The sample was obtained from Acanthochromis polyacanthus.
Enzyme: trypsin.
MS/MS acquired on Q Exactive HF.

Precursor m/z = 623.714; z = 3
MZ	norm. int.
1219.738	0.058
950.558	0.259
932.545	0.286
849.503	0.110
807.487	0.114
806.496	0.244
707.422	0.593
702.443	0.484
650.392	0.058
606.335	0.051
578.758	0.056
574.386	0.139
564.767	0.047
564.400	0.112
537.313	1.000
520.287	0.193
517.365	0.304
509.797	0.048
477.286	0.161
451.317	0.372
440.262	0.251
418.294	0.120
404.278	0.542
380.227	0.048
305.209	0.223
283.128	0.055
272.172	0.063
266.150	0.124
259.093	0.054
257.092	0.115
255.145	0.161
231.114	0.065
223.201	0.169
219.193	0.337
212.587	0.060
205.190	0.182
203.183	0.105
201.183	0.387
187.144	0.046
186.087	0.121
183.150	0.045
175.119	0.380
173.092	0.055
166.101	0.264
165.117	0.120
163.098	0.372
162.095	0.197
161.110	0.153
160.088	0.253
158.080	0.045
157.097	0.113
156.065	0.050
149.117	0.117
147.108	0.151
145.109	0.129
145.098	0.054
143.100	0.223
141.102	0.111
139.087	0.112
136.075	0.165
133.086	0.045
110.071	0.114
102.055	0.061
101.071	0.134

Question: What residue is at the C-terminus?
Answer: Arginine, symbol R.

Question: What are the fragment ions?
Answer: {"imm(Q)": 101.071, "VG internal": 157.097, "y1": 175.119, "GQ internal": 186.087, "y2-NH3": 255.145, "PPA internal": 266.150, "y2": 272.172, "b1": 404.278, "y4": 440.262, "b2": 517.365, "y5-NH3": 520.287, "y5": 537.313, "b3": 574.386, "y6": 650.392, "b4": 702.443, "y7": 707.422, "y8": 806.496, "b5": 849.503, "b6-H2O": 932.545, "b6": 950.558, "b9": 1219.738}

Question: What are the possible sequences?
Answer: (+304.21)-VLGQFTLVGIPPAPR
Confidence: almost certain, 99%

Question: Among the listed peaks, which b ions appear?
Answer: b1, b2, b3, b4, b5, b6 and b9.